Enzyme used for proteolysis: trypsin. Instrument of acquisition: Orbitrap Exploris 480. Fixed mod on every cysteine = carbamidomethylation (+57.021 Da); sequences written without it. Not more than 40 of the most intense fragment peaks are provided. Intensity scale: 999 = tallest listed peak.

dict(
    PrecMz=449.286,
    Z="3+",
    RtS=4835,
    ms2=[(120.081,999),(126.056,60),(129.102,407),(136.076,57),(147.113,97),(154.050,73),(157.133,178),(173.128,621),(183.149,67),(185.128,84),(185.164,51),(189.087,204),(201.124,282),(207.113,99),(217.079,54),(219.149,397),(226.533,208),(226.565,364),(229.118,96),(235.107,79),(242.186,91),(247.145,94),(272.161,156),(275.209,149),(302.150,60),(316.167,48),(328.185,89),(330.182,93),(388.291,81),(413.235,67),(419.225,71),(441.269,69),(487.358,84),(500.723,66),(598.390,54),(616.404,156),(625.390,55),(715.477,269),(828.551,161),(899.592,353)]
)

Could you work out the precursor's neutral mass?
The expression (m/z − 1.00728) × 3 evaluates to 1344.836 Da.

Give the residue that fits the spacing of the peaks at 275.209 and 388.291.
The residue mass of leucine or isoleucine (L/I) is 113.084, which matches the gap of 113.082.

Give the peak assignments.
147.113 y1
275.209 y2
388.291 y3
487.358 y4
616.404 y5
715.477 y6
828.551 y7
899.592 y8
247.145 b2
129.102 y1-H2O
598.390 y5-H2O
316.167 b3-H2O
219.149 a2
157.133 int(IA-CO)
173.128 int(SI-CO)
185.128 int(IA)
201.124 int(SI)
207.113 int(FS-CO)
229.118 int(VE)
235.107 int(FS)
242.186 int(LK)
272.161 int(SIA)
328.185 int(VEV)
441.269 int(IVEV)
120.081 F immonium

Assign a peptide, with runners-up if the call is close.
VFSIAIVEVLKK [99%]

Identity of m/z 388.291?
You are looking at y3 at m/z 388.291, which corresponds to the last 3 residues (LKK), charge 1+.